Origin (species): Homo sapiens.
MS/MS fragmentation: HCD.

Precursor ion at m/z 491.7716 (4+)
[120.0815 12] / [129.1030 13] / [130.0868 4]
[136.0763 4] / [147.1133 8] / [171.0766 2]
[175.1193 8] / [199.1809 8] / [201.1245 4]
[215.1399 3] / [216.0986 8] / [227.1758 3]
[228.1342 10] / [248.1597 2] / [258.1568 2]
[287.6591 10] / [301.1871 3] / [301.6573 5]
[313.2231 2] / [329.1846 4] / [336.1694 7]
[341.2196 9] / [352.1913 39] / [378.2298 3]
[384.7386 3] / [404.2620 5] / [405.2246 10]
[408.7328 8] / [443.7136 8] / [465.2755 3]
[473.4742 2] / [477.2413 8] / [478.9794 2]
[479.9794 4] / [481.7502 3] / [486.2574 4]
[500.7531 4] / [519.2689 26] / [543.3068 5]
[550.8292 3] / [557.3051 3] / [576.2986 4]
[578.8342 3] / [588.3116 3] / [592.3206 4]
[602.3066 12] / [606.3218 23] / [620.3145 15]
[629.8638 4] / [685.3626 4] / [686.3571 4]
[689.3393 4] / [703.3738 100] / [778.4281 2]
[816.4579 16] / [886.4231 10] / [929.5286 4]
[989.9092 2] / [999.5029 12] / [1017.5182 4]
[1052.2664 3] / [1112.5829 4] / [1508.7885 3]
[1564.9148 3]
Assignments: 175.12 (y1), 404.26 (y3), 606.32 (y5), 703.37 (y6), 352.19 (y6++), 816.46 (y7), 408.73 (y7++), 465.28 (y8++), 578.83 (y11++), 258.16 (b2), 405.22 (b3), 519.27 (b4), 620.31 (b5), 588.31 (y5-H2O), 685.36 (y6-H2O), 602.31 (b5-H2O), 301.66 (b5-H2O++), 689.34 (b6-H2O), 1017.52 (b10-H2O), 592.32 (a5), 199.18 (internal-LL-CO), 216.10 (internal-NT), 227.18 (internal-LL), 228.13 (internal-GGL), 329.18 (internal-TGGL), 341.22 (internal-GGLL), 120.08 (imm(F))
Proposed peptide: RTFNTSTGGLLLPSDTKR
Confidence in the match: very strong
Molecular formula: C84H142N26O28; Mass error: +4.4 ppm; Share of listed intensity explained: 67%; Bond coverage: 11 of 17; Protein: X-ray repair cross-complementing protein 6 (XRCC6, P12956); Location: 301-318; Observed mass: 1963.057 Da